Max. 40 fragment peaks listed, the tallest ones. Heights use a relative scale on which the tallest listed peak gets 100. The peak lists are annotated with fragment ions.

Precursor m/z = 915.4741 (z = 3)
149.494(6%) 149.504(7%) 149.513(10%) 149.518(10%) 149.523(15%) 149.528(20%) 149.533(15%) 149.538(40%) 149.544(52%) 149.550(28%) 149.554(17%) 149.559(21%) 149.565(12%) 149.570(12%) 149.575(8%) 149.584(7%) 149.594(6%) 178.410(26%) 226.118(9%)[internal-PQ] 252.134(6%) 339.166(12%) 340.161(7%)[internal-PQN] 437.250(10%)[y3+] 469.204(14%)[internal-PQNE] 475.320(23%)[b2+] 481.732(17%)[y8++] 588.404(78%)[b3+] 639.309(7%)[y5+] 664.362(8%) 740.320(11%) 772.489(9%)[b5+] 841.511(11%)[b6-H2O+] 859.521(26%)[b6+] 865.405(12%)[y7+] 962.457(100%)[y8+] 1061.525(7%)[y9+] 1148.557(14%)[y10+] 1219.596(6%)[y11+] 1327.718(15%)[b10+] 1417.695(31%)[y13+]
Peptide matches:
1) [+304.2071]-GLIPSSPQNEPTASVPPESDVYR - firm, 99%
Modified residues: a TMTpro tag on the N-terminus | Monoisotopic mass: 2743.3989 Da | Mass error: +0.6 ppm | Explained intensity: 53% | Bond coverage: 12 of 22 | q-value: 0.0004 | Protein match: Isoform 2 of PDZ and LIM domain protein 3 (PDLIM3, Q53GG5-2) | Taxon: Homo sapiens

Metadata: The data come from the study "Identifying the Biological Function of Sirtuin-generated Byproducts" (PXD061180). The sample comes from Homo sapiens. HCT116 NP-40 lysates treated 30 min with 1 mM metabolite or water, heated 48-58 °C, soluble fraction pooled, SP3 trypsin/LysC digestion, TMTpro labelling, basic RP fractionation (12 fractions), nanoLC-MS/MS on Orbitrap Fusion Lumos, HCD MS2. Sample details: strain: HCT116; material: cell lysate; extract: soluble fraction after 48-58 °C heat gradient; multiplexed treatments: water control, O-acetyl-ADP-ribose, ADP-ribose, nicotinamide, NAD, AMP (1 mM each). Digestion protease: trypsin. These are HCD spectra acquired on Orbitrap Fusion Lumos.